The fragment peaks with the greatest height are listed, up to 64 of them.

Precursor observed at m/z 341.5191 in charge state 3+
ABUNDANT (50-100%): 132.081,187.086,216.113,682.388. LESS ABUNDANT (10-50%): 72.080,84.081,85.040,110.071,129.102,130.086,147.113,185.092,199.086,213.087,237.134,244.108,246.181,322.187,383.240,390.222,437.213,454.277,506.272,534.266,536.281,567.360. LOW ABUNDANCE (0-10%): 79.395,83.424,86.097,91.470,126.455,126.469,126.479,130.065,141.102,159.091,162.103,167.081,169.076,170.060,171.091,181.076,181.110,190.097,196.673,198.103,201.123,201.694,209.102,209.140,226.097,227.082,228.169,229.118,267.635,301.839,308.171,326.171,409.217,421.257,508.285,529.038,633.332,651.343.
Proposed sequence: GWPDLAHVK
How sure: near certain, 99%
Chemical formula: C48H71N13O12; Precursor error: +0.9 ppm; Intensity explained: 66%; Cleavage: one end was not made by the enzyme
Peak annotations:
V immonium: 72.080
K-NH3 immonium: 84.081
L/I immonium: 86.097
H immonium: 110.071
y1-H2O: 129.102
y1-NH3: 130.086
y1: 147.113
W immonium: 159.091
internal AH-CO: 181.110
internal PD-CO: 185.092
internal DL-CO: 201.123
internal AH: 209.102
internal HV-CO: 209.140
internal PD: 213.087
a2: 216.113
b2-H2O: 226.097
y2-H2O: 228.169
internal DL: 229.118
internal HV: 237.134
b2: 244.108
y2: 246.181
internal AHV: 308.171
internal LAH: 322.187
internal PDL: 326.171
y3: 383.240
y7++: 390.222
internal LAHV: 421.257
internal DLAH: 437.213
y4: 454.277
internal PDLAH: 534.266
y5: 567.360
internal PDLAHV: 633.332
y6: 682.388

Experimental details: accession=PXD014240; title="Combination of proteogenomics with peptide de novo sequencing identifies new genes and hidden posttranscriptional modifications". The biological source of the sample is Sordaria macrospora. Conditions of this sample: strain: R19027 (wild type); genotype: wild type; genome: PRJNA391581; material: mycelium; time: 7 days; medium: BMM liquid medium; method: trypsin digestion, pH 8. Peptides were produced with trypsin as the protease.